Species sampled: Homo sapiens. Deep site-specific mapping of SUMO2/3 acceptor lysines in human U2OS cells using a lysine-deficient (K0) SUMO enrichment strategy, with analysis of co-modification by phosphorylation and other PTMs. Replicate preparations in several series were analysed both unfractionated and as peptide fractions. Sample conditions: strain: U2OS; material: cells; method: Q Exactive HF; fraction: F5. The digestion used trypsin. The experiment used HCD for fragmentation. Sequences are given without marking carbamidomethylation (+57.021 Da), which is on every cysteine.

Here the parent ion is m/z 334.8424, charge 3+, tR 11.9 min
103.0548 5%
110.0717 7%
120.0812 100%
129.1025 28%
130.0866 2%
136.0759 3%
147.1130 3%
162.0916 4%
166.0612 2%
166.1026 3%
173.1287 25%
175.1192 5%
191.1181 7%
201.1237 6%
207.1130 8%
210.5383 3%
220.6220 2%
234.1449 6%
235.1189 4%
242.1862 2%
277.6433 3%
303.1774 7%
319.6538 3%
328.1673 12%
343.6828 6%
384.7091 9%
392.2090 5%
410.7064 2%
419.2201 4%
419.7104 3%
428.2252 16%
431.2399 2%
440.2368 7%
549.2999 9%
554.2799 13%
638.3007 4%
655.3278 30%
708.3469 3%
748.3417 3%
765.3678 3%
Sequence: FSLTNHQR
Conf.: 0.99
Modified residues: none
Formula: C43H67N15O13
Error: +1.1 ppm
Share of listed intensity explained: 71%
Bonds covered: 7 of 7
Protein: Zinc finger protein 610 (ZNF610, Q8N9Z0)
Residues: 329-336
Protein's organism: Homo sapiens
Fragment matches: 175.1192 = y1, 303.1774 = y2, 440.2368 = y3, 220.6220 = y3(2+), 554.2799 = y4, 277.6433 = y4(2+), 655.3278 = y5, 328.1673 = y5(2+), 384.7091 = y6(2+), 428.2252 = y7(2+), 638.3007 = y5-NH3, 319.6538 = y5-NH3(2+), 419.2201 = y7-H2O(2+), 419.7104 = y7-NH3(2+), 207.1130 = a2, 173.1287 = internal SL-CO, 201.1237 = internal SL, 110.0717 = immonium H, 120.0812 = immonium F